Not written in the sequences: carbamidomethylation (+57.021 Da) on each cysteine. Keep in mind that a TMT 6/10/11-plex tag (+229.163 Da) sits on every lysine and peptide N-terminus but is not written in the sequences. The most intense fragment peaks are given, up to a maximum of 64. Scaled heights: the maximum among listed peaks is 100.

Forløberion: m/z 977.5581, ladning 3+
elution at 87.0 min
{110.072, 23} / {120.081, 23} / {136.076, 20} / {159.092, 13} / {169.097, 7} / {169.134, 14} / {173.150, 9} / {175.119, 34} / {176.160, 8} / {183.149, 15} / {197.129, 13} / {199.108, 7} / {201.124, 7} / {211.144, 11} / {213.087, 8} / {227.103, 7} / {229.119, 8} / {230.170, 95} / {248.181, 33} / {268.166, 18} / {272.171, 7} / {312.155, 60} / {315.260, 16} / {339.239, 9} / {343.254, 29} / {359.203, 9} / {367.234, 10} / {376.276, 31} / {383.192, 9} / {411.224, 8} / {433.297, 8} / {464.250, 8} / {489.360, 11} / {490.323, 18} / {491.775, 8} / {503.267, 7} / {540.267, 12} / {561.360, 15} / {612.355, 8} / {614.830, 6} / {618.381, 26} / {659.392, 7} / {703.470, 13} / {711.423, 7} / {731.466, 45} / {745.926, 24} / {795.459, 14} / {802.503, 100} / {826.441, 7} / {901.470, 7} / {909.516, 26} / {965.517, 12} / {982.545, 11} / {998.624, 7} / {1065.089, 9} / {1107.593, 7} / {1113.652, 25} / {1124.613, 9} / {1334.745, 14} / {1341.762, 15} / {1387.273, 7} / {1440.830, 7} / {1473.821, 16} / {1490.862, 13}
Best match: LFAGLAPVDVEVPLGVAAPTAPTRPSR (almost certain)
Chemical formula: C131[13C]4H221N34[15N]O37 | Monoisotopic mass: 2929.6592 Da | Share of listed intensity explained: 74% | Bonds covered: 14 of 26 | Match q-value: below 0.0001 | Measured neutral mass: 2929.652 Da | Stretches of unproven order: P7-V8, V10-E11, P13-V16, P19-R24, P25-S26
Marked peaks: 120.08 = imm F | 169.10 = internal AP | 169.13 = internal PV-28 | 175.12 = y1 | 183.15 = internal PL-28 | 197.13 = internal PV | 199.11 = internal PT | 201.12 = internal VE-28 | 211.14 = internal PL | 229.12 = internal VE | 230.17 = whole tag | 268.17 = internal APV | 312.16 = internal PVD | 315.26 = a1 | 343.25 = b1 | 359.20 = y3 | 367.23 = internal VPLG | 383.19 = internal APVD | 411.22 = internal PVDV | 490.32 = b2 | 491.78 = y9^2+ | 540.27 = internal PVDVE | 561.36 = b3 | 618.38 = b4 | 703.47 = a5 | 731.47 = b5 | 745.93 = y15^2+ | 795.46 = y16^2+ | 802.50 = b6 | 909.52 = y18^2+ | 965.52 = y9-17 | 982.55 = y9 | 998.62 = b8 | 1065.09 = y21^2+ | 1107.59 = y11-17 | 1113.65 = b9 | 1124.61 = y11 | 1341.76 = b11 | 1440.83 = b12 | 1473.82 = y15-17

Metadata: The biological source of the sample is Synechococcus elongatus PCC 7942 = FACHB-805. Proteomic analysis of a Synechococcus elongatus PCC 7942 strain engineered for inducible sucrose secretion, to see how sucrose export changes the proteome. Samples were TMT-labelled and pooled, so the single run holds several conditions mixed together. Experimental condition: strain: PCC 7942. The proteins had been digested by trypsin. Spectrometer: Q Exactive HF.